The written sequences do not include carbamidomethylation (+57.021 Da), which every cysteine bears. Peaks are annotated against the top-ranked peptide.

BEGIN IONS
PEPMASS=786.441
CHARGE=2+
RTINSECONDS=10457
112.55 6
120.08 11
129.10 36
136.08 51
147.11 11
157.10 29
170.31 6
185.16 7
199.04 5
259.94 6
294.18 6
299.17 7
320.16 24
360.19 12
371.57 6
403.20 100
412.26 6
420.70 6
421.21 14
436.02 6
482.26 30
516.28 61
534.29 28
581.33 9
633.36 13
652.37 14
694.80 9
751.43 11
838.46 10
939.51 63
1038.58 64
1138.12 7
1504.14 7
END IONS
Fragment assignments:
mz,ion
120.08,Imm-F
129.10,a1
136.08,Imm-Y
147.11,y1
157.10,b1
294.18,y2
320.16,b2
403.20,b3-H2O
421.21,b3
482.26,y4
516.28,b4-H2O
534.29,b4
581.33,y5
633.36,b5
652.37,y6
751.43,y7
838.46,y8
939.51,y9
1038.58,y10
Top candidate: [Carbamyl]-LYTLVTSVAVSTFK - 90%
Mods: carbamylation on the N-terminus
Monoisotopic mass: 1570.8607 Da
Matched intensity: 86%
From protein: Large ribosomal subunit protein eL31 (NEMVEDRAFT_v1g235042, A7S786)
Residues: 99-112
Residues the ladder does not order: S11-T12

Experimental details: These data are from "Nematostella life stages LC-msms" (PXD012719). Derived from Nematostella vectensis. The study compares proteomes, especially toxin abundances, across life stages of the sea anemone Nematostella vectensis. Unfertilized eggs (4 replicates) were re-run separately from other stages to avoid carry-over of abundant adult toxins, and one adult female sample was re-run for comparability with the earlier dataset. Eggs dejellied with cysteine; lysis in 8 M urea/ammonium bicarbonate, DTT/iodoacetamide, trypsin digestion, C18 StageTip desalting; nanoUHPLC 180-min gradient on 50 cm PepMap C18, Q Exactive Plus, data-dependent top-15 HCD. Enzymatic digestion was performed using trypsin. Tandem mass spectra were obtained by HCD.